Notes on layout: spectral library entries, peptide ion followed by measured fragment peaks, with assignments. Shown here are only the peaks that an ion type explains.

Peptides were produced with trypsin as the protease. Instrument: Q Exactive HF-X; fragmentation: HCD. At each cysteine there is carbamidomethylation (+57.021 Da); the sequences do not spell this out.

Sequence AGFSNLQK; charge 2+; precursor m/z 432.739
- 101.07 (131) [a2]
- 120.08 (999) [F immonium]
- 129.07 (151) [b2]
- 129.10 (349) [y1-H2O]
- 130.09 (115) [y1-NH3]
- 147.11 (178) [y1]
- 257.16 (72) [y2-H2O]
- 258.15 (104) [y2-NH3]
- 275.17 (80) [y2]
- 315.17 (42) [SNL internal]
- 368.71 (33) [y6²⁺]
- 388.26 (60) [y3]
- 485.28 (33) [y4-NH3]
- 502.31 (82) [y4]
- 572.31 (34) [y5-NH3]
- 589.34 (409) [y5]
- 736.41 (142) [y6]
- 793.43 (213) [y7]
How sure: 0.99

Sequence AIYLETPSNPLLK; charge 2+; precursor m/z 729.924
- 129.10 (179) [y1-H2O]
- 130.09 (69) [y1-NH3]
- 136.08 (999) [Y immonium]
- 147.11 (150) [y1]
- 157.14 (371) [a2]
- 185.13 (387) [b2]
- 212.11 (139) [NP internal]
- 215.14 (92) [LE-CO internal]
- 243.14 (124) [LE internal]
- 249.16 (402) [IY-CO internal]
- 260.20 (141) [y2]
- 277.16 (302) [IY internal]
- 348.20 (670) [b3]
- 373.29 (56) [y3]
- 406.20 (120) [YLE internal]
- 461.28 (88) [b4]
- 470.34 (272) [y4]
- 509.28 (58) [PSNPL internal]
- 622.37 (67) [PSNPLL internal]
- 768.47 (752) [y7]
- 869.52 (493) [y8]
- 980.56 (141) [y9-H2O]
- 998.56 (492) [y9]
- 1111.65 (244) [y10]
- 1274.71 (139) [y11]
How sure: 0.99